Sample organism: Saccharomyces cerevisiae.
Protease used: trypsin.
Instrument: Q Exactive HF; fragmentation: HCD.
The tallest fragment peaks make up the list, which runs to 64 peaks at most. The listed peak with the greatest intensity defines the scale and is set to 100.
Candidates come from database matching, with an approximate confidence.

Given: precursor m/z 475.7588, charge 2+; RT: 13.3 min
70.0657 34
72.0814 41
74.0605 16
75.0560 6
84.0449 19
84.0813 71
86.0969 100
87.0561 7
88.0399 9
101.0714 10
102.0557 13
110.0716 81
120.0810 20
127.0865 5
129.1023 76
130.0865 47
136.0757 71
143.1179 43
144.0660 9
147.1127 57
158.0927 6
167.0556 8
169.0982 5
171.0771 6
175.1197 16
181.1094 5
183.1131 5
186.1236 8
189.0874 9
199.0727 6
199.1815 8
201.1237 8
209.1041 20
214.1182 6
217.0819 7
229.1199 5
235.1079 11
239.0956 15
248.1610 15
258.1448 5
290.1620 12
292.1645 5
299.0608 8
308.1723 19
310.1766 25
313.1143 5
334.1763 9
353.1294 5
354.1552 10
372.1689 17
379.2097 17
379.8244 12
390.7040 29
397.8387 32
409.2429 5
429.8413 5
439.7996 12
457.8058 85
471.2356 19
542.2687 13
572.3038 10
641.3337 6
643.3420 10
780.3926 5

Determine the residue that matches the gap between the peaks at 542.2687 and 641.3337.
The interval measures 99.0650 and matches valine (V), residue mass 99.0684.

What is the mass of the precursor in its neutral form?
Take the m/z, subtract 1.00728, multiply what remains by 2, and you get 949.503 Da.

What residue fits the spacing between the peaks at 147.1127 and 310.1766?
A gap of 163.0639 fits tyrosine (Y), residue mass 163.0633.

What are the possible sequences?
GIHAYVYK
Match probability: 0.99

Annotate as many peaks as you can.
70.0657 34 ?
72.0814 41 Imm-V
74.0605 16 ?
75.0560 6 ?
84.0449 19 ?
84.0813 71 Imm-K-NH3
86.0969 100 Imm-L/I
87.0561 7 ?
88.0399 9 ?
101.0714 10 ?
102.0557 13 ?
110.0716 81 Imm-H
120.0810 20 ?
127.0865 5 ?
129.1023 76 y1-H2O
130.0865 47 y1-NH3
136.0757 71 Imm-Y
143.1179 43 a2
144.0660 9 ?
147.1127 57 y1
158.0927 6 ?
167.0556 8 ?
169.0982 5 ?
171.0771 6 ?
175.1197 16 ?
181.1094 5 internal HA-CO
183.1131 5 ?
186.1236 8 ?
189.0874 9 ?
199.0727 6 ?
199.1815 8 ?
201.1237 8 ?
209.1041 20 internal HA
214.1182 6 ?
217.0819 7 ?
229.1199 5 ?
235.1079 11 internal AY
239.0956 15 ?
248.1610 15 ?
258.1448 5 ?
290.1620 12 b3-H2O
292.1645 5 y2-H2O
299.0608 8 ?
308.1723 19 b3
310.1766 25 y2
313.1143 5 ?
334.1763 9 internal AYV
353.1294 5 ?
354.1552 10 ?
372.1689 17 ?
379.2097 17 b4
379.8244 12 ?
390.7040 29 y6^2
397.8387 32 ?
409.2429 5 y3
429.8413 5 ?
439.7996 12 ?
457.8058 85 ?
471.2356 19 internal HAYV
542.2687 13 b5
572.3038 10 y4
641.3337 6 b6
643.3420 10 y5
780.3926 5 y6

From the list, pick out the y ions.
y1, y2, y3, y4, y5 and y6.

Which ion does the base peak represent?
m/z 86.0969 is Imm-L/I: the immonium ion of leucine or isoleucine.